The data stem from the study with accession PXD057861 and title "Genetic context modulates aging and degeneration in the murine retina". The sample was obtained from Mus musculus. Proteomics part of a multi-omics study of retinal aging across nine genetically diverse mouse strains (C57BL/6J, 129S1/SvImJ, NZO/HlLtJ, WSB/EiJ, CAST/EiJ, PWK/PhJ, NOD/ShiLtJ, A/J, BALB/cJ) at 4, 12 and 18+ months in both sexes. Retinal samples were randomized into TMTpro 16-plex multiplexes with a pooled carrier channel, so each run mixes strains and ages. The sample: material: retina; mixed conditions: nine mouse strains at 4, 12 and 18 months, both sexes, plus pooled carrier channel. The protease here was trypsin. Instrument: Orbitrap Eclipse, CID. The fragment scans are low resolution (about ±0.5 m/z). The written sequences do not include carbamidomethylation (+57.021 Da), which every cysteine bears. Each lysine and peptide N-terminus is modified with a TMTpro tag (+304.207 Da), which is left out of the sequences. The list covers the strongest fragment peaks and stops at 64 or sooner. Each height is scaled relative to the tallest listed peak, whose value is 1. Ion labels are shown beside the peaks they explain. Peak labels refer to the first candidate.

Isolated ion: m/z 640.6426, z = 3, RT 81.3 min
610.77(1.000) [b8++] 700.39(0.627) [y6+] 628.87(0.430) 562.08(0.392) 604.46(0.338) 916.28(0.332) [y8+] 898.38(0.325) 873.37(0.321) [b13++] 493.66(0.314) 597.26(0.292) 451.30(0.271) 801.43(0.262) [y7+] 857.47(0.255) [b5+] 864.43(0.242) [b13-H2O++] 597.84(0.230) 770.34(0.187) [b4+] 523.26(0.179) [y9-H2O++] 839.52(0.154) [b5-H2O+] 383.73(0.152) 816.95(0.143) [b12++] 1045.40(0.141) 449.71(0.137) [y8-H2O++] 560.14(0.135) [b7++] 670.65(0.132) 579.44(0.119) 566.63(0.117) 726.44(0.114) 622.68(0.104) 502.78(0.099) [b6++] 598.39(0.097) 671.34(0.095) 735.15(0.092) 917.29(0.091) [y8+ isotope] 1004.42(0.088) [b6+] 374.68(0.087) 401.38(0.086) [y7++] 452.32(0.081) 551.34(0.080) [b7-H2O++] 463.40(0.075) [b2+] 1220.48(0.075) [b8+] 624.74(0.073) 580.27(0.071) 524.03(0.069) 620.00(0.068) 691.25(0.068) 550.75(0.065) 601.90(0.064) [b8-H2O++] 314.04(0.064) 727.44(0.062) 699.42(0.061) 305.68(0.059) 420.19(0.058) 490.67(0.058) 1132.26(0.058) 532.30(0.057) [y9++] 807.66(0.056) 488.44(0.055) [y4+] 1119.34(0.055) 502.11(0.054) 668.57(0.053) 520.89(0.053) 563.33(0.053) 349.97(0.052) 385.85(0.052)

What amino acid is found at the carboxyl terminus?
R = arginine.

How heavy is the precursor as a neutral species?
1918.906 Da, which is the difference m/z − 1.00728 multiplied by 3.

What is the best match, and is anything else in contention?
GTFCSFDTPDEAIR 0.99

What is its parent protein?
4-aminobutyrate aminotransferase, mitochondrial (Abat, P61922), residues 437 to 450.

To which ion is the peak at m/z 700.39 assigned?
Peak at m/z 700.39, assigned y6+: the last 6 residues (PDEAIR), charge 1+.

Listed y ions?
y4, y6, y7, y8 and y9.

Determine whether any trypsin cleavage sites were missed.
No site was missed.